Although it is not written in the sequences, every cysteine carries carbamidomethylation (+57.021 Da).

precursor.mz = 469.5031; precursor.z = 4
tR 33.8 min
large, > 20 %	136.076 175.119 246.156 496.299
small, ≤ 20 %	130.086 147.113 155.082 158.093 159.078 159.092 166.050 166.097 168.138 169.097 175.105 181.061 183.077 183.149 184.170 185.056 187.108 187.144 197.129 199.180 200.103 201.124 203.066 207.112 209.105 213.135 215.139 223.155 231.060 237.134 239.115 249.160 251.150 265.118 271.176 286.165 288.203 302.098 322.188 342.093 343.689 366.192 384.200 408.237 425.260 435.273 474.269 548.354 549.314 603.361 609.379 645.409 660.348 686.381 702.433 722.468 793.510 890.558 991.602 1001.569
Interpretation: AQDDAFVHTPALLAHLR (firm)
Formula: C84H131N25O24 | Share of listed intensity explained: 33% | Cleavages seen: 10 of 16 | Protein match: UDP-GlcNAc:betaGal beta-1,3-N-acetylglucosaminyltransferase 8 (B3GNT8, Q7Z7M8) | Protein's organism: Homo sapiens | Order taken from the database: A1-Q2, D3-H8
Annotation:
- 158.09: y1-NH3
- 175.12: y1
- 183.08: b2-NH3
- 200.10: b2
- 213.14: y3²⁺
- 271.18: y2-NH3
- 288.20: y2
- 302.10: int DDA
- 322.19: int LAH
- 384.20: int FVH
- 408.24: y3-NH3
- 425.26: y3
- 435.27: int LLAH
- 496.30: y4
- 603.36: int PALLAH
- 609.38: y5
- 722.47: y6
- 793.51: y7
- 890.56: y8
- 991.60: y9

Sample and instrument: The sample under study is from Homo sapiens. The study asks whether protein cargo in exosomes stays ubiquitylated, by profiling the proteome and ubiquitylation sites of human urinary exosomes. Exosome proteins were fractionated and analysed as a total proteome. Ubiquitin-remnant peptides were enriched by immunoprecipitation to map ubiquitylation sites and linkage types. Peptides were generated by digestion with trypsin. Ions fragmented via HCD.